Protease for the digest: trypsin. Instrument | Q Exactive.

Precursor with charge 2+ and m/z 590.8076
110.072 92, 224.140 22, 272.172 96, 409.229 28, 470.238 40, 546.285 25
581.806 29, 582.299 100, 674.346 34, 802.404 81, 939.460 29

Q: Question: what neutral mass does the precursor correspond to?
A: 1179.601 Da, which is the difference m/z − 1.00728 multiplied by 2.

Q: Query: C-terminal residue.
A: Arginine, symbol R.

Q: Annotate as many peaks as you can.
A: 272.172 y2 +PR | 409.229 y3 +H | 546.285 y4 +H | 674.346 y5 +Q | 802.404 y6 +Q | 939.460 y7 +H | 470.238 y7(2+) | 224.140 b2-H2O | 581.806 parent-H2O(2+) | 582.299 parent-NH3(2+) | 110.072 Imm-H

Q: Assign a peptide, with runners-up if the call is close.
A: QLHQQHHPR, very strong

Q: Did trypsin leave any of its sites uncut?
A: No missed sites.

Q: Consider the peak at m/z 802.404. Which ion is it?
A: The ion y6 gives the peak at m/z 802.404; it corresponds to the last 6 residues (QQHHPR), charge 1+.

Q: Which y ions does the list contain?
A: y2, y3, y4, y5, y6 and y7.

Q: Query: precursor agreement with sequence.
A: Calc. m/z 590.8078, error -0.3 ppm.